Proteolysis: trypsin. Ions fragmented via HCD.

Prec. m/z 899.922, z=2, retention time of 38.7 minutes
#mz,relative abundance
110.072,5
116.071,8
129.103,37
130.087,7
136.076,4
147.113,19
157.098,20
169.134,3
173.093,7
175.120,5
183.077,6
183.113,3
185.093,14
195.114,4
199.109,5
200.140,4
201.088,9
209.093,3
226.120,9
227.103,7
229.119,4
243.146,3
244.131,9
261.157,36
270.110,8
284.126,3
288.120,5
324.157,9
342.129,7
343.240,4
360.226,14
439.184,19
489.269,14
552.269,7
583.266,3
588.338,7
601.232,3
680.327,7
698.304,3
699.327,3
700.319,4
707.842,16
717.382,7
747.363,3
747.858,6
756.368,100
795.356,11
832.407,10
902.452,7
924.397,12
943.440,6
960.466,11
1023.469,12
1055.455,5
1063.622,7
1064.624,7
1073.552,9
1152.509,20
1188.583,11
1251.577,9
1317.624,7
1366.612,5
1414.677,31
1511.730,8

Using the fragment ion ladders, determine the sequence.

The precursor sits at m/z 899.922 with charge 2+, so the neutral mass is 1797.829 Da.

Reading the y ions from the C-terminus, with water plus a proton (19.018) as the start:
y1 147.113: +128.095 = K
y2 261.157: +114.044 = N
y3 360.226: +99.069 = V
y4 489.269: +129.043 = E
y5 588.338: +99.069 = V
y6 717.382: +129.044 = E
y7 832.407: +115.025 = D
y8 960.466: +128.059 = Q
y9 1073.552: +113.086 = L/I
y10 1188.583: +115.031 = D
y11 1317.624: +129.041 = E
y12 1414.677: +97.053 = P
y13 1511.730: +97.053 = P
Final y -> MH+: 287.11 = a gap that this step does not resolve

b-ion ladder, read starting at the N-terminus, from a single proton (1.007):
b2 201.088: +200.081 = a gap that fits A + E, or C + P (order open)
b3 288.120: +87.032 = S

Reading, N- to C-terminus: [200.081]SPPEDLQDEVEVNK (unresolved stretches are given as masses). Any L could be I.

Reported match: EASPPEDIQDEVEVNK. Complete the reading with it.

200.081: EA, 200.080 by calculation
Whole peptide: calculated 1797.827 Da, measured 1797.829.

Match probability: 99%
Ion assignments:
147.113 y1
261.157 y2
360.226 y3
489.269 y4
588.338 y5
717.382 y6
832.407 y7
960.466 y8
1073.552 y9
1188.583 y10
1317.624 y11
1414.677 y12
707.842 y12++
1511.730 y13
756.368 y13++
201.088 b2
288.120 b3
129.103 y1-H2O
130.087 y1-NH3
243.146 y2-H2O
244.131 y2-NH3
943.440 y8-NH3
699.327 y12-NH3++
747.363 y13-H2O++
747.858 y13-NH3++
183.077 b2-H2O
270.110 b3-H2O
173.093 a2
157.098 internal SP-CO
185.093 internal SP
195.114 internal PP
199.109 internal PE-CO
209.093 internal PE-H2O
227.103 internal PE
229.119 internal DI
324.157 internal PPE
342.129 internal PED
439.184 internal PPED
552.269 internal PPEDI
680.327 internal PPEDIQ
698.304 internal PEDIQD